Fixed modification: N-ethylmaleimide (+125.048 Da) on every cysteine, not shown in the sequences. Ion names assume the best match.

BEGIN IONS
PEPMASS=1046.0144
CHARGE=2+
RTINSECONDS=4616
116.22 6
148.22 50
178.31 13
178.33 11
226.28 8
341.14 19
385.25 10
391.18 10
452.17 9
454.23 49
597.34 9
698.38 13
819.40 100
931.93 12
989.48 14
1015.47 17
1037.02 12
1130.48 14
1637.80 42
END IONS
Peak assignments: 385.25 [y3 +LPR] | 597.34 [y5 +PD] | 698.38 [y6 +T] | 1015.47 [y9 +SDD] | 1637.80 [y15] | 819.40 [y15(2+)] | 989.48 [y18(2+) +PQD] | 454.23 [b4] | 341.14 [internal PQD]
Sequences that fit:
1. LPQDPPSLIDSDDTPDLPR | fairly high
Mods: none; Theoretical neutral mass: 2090.0168 Da; Share of listed intensity explained: 65%; Residues whose order the peaks leave open: P2-D4, P5-D10, S11-D13, P15-D16, L17-R19

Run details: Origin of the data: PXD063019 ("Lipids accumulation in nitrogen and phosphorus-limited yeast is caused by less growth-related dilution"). Species listed for the study: Yarrowia lipolytica and Rhodotorula toruloides. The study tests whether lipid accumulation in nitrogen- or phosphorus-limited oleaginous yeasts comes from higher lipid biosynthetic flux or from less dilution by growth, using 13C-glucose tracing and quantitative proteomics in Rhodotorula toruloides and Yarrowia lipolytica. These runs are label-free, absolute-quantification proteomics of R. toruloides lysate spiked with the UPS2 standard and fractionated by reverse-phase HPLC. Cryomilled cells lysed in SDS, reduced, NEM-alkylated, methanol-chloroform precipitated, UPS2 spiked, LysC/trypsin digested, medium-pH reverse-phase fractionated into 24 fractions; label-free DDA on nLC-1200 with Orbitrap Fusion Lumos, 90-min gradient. The sample: strain: IFO0880; material: cells; method: label-free data-dependent acquisition, Orbitrap Fusion Lumos. Proteins were proteolysed with trypsin. The fragments were produced by HCD.